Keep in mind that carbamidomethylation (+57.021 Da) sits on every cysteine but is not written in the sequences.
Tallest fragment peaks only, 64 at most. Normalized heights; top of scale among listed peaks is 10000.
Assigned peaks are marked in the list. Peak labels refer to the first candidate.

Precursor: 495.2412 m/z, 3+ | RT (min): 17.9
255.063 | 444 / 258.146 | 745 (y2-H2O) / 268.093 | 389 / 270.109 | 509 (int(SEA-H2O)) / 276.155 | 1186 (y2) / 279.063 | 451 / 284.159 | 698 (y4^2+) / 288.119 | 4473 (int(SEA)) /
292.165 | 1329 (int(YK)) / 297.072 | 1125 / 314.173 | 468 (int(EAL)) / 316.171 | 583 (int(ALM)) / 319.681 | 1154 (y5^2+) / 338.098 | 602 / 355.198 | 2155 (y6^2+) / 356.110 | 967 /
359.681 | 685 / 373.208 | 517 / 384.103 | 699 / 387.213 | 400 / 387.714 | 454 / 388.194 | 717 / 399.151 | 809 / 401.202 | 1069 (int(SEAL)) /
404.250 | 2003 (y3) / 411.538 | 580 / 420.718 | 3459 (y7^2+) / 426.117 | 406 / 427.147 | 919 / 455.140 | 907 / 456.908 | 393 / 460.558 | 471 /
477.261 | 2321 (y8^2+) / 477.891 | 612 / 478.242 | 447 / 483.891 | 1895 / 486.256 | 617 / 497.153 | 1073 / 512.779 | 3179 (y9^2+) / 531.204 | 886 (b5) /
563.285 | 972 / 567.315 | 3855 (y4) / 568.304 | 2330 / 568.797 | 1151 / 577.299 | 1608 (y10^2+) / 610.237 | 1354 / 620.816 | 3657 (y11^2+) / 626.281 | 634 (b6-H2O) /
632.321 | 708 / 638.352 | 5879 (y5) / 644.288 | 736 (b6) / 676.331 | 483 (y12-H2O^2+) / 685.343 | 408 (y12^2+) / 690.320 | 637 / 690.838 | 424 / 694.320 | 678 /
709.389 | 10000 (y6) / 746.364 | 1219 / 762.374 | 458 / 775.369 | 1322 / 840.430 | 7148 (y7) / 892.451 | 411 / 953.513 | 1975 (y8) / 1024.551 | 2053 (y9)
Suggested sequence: NESEALMAAYKEK
Assignment confidence: almost certain
Other candidates: nothing close
Modified residues: none | Mass error: -0.5 ppm | Intensity explained: 70% | Protein's organism: Myxococcus xanthus | Observed mass: 1482.702 Da

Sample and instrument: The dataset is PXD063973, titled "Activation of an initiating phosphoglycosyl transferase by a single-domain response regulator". Organism(s): Myxococcus xanthus DK 1622. Experimental condition: strain: DK1622 background; material: cells. Proteolytic enzyme: trypsin. Tandem mass spectra were obtained on Orbitrap Exploris 480 by means of HCD fragmentation.